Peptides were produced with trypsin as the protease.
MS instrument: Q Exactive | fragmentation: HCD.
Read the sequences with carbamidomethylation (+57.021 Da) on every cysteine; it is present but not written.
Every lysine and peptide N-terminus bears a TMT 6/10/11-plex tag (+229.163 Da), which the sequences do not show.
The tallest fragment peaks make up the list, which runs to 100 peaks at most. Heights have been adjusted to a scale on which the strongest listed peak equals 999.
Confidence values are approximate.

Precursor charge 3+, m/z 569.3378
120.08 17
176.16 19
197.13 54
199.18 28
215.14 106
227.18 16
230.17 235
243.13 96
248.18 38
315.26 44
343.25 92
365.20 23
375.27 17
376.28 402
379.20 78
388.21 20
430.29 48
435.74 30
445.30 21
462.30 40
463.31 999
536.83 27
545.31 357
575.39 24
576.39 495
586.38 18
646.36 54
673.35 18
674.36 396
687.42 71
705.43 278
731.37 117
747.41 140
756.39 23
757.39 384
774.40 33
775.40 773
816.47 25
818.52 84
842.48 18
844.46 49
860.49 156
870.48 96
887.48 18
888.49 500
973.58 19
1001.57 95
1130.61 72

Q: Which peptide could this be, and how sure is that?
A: {"LSDETLLEISK": "99%"}

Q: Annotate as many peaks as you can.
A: y1 = 376.28; y2 = 463.31; y3 = 576.39; y4 = 705.43; y5 = 818.52; b1 = 343.25; b2 = 430.29; b3 = 545.31; b4 = 674.36; b5 = 775.40; b6 = 888.49; b7 = 1001.57; b8 = 1130.61; y2-H2O = 445.30; y4-H2O = 687.42; b5-H2O = 757.39; b6-H2O = 870.48; a1 = 315.26; a4 = 646.36; a5 = 747.41; a6 = 860.49; a7 = 973.58; internal TL-H2O = 197.13; internal LL-CO = 199.18; internal TL = 215.14; internal LL = 227.18; internal LE = 243.13; cleaved tag = 230.17

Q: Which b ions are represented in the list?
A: b1, b2, b3, b4, b5, b6, b7 and b8.

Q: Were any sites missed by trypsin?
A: No.

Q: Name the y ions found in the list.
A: y1, y2, y3, y4 and y5.

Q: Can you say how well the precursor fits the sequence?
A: Theory gives m/z 569.3378; the error is then 0.0 ppm.